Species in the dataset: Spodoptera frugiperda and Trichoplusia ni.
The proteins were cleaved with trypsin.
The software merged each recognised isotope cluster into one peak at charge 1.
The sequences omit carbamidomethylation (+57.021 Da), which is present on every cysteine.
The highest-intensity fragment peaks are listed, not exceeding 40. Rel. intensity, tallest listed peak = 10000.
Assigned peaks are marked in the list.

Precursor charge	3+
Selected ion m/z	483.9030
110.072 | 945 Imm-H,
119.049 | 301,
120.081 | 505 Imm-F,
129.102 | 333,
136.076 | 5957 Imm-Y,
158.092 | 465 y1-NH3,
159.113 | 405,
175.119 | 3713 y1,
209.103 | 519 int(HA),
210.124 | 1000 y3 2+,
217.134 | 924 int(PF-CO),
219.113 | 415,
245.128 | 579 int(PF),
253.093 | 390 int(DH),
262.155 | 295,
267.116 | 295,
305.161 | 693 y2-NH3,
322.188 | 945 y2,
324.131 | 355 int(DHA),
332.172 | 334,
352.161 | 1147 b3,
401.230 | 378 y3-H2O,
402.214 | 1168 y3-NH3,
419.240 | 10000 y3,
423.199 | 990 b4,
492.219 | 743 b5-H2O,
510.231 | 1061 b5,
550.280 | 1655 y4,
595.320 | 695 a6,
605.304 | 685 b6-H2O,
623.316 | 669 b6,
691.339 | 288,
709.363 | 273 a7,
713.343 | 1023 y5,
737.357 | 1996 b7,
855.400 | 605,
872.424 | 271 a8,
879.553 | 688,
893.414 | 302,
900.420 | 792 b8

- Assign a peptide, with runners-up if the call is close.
  VDHASLNYMPFR
Confidence: near certain

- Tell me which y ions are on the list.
  y1, y2, y3, y4 and y5.

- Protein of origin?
  Probable ATP-dependent RNA helicase DDX46 (LOC118271814, A0A9R0D888, Spodoptera frugiperda), residues 317 to 328; number of other genes with the same peptide: 1.

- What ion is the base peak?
  Assignment for m/z 419.240: y3, i.e. the last 3 residues (PFR), charge 1+.

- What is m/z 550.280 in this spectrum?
  m/z 550.280 is due to y4, that is, the last 4 residues (MPFR), charge 1+.